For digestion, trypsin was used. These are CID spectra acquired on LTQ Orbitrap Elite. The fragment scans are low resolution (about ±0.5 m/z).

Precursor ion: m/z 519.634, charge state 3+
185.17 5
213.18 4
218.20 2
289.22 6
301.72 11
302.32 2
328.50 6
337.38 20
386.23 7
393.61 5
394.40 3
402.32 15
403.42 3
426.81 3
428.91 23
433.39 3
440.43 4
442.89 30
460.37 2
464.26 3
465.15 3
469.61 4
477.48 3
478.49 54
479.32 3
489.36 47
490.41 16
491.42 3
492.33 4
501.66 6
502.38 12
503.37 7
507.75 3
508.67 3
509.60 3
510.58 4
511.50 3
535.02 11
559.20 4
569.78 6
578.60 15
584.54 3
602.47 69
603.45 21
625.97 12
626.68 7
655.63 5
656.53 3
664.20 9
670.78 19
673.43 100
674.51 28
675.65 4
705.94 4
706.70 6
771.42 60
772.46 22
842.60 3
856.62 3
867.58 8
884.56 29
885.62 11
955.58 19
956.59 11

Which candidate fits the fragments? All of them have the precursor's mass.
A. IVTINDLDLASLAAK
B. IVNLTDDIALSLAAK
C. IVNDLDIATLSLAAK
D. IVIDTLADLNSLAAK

Answer: B, IVNLTDDIALSLAAK. For the b and y ions, the match counts are 12 for A, 17 for B, 10 for C and 10 for D.

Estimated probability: 99%
Interpreted peaks: 218.20 = y2 | 289.22 = y3 | 402.32 = y4 | 489.36 = y5 | 602.47 = y6 | 301.72 = y6(2+) | 673.43 = y7 | 337.38 = y7(2+) | 213.18 = b2 | 440.43 = b4 | 771.42 = b7 | 386.23 = b7(2+) | 884.56 = b8 | 442.89 = b8(2+) | 955.58 = b9 | 478.49 = b9(2+) | 535.02 = b10(2+) | 578.60 = b11(2+) | 670.78 = b13(2+) | 705.94 = b14(2+) | 625.97 = b12-H2O(2+) | 185.17 = a2 | 403.42 = y4 M+1 | 490.41 = y5 M+1 | 603.45 = y6 M+1 | 674.51 = y7 M+1 | 772.46 = b7 M+1 | 885.62 = b8 M+1 | 956.59 = b9 M+1